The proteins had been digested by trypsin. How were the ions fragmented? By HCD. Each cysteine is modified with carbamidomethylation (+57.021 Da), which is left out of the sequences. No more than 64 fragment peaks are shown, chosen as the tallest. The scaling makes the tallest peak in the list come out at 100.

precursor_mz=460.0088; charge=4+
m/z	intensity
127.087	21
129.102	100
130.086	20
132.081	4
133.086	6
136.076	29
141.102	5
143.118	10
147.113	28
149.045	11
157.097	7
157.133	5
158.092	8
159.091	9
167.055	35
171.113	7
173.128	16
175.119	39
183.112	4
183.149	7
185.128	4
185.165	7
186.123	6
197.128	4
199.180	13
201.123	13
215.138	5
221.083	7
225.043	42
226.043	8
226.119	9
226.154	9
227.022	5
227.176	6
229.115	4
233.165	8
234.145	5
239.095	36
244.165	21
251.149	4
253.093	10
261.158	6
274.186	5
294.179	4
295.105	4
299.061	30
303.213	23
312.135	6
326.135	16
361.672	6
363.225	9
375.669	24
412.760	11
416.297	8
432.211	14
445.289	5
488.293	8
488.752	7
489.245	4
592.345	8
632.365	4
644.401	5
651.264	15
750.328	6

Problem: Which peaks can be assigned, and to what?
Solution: 129.10 y1-H2O, 130.09 y1-NH3, 136.08 imm. Y, 147.11 y1, 226.15 y2-H2O, 244.17 y2, 253.09 b2, 326.14 b5²⁺, 375.67 b6²⁺, 432.21 b7²⁺, 488.75 b8²⁺, 592.35 y5, 651.26 b5, 750.33 b6

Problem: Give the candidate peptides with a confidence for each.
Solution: DHFNHVILAVVGYKPK 99%